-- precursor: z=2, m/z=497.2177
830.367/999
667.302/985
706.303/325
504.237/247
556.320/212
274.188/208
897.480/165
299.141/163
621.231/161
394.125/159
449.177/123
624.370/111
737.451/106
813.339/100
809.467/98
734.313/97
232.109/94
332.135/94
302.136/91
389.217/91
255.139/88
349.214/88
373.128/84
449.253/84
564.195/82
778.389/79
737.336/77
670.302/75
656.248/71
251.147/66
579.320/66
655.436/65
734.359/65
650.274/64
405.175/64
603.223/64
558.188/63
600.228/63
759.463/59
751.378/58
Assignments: 830.367 = y6+ | 667.302 = y5+ | 504.237 = y4+ | 274.188 = y2+ | 299.141 = a2+ | 394.125 = internal YDD | 813.339 = y6-NH3+ | 389.217 = y3+ | 650.274 = y5-NH3+
Putative IDs:
- YYYDDVR (near certain)
PTMs: none; Monoisotopic mass: 992.4240 Da; Matched intensity: 50%; Bonds covered: 5 of 6; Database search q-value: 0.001; Species: Mus musculus; Termini: one end was not made by the enzyme; Stretches of unproven order: V6-R7

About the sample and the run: Organism(s): Mus musculus. Conditions of this sample: material: sperm from caudal epididymis; time: 8 weeks old; multiplexed genotypes: Tmem232 knockout and wild type. The proteins were cleaved with trypsin. For these measurements the instrument was timsTOF Pro. Where isotope peaks gave a fragment's charge, it was converted to its singly charged m/z.